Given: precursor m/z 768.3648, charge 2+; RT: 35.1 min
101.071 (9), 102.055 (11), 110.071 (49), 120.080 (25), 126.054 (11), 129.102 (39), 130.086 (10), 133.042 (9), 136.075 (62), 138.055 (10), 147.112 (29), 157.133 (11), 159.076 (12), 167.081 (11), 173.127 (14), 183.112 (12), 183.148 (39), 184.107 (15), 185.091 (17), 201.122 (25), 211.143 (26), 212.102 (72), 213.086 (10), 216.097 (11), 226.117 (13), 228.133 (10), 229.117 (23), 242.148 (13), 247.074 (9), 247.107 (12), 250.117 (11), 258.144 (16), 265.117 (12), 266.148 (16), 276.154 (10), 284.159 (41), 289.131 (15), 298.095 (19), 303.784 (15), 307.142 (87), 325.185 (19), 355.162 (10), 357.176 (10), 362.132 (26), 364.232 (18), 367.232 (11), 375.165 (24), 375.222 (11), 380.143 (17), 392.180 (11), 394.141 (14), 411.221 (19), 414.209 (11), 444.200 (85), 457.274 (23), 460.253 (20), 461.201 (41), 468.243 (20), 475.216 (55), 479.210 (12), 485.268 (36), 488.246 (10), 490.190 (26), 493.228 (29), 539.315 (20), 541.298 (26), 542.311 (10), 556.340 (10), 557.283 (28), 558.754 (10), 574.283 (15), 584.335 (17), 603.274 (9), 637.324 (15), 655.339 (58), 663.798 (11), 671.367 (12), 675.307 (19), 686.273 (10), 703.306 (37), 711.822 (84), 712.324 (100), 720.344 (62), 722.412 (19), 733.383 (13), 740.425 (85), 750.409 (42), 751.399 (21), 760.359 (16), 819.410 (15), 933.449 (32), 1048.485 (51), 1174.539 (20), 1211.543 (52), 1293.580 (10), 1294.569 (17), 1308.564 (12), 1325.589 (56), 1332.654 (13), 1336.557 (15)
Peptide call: LPNYDNVYLHC(+57.02)K (secure)
Formula: C69H102N18O20S | Calculated monoisotopic mass: 1534.7238 Da | Precursor mass error: -5.7 ppm | Explained intensity: 45% | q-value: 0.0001 | From protein: ZP domain-containing protein-like (LOC116301744, A0A6P8IIX3)
Fragment matches:
imm(H) 110.071
y1-H2O 129.102
y1-NH3 130.086
imm(C(cam)) 133.042
imm(Y) 136.075
y1 147.112
a2 183.148
b2 211.143
y2-H2O 289.131
y2 307.142
b3 325.185
int. PNY 375.165
int. YLH 414.209
y3 444.200
a4 460.253
b4 488.246
int. PNYD 490.190
y4 557.283
b5 603.274
y11-NH3++ 703.306
y11++ 711.822
y11++ M+1 712.324
y5 720.344
y6 819.410
y7 933.449
y8 1048.485
y9 1211.543
y10-NH3 1308.564
y10 1325.589

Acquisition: This one is from Actinia fragacea. Proteins were proteolysed with trypsin. Instrument = Q Exactive HF; fragmentation = HCD.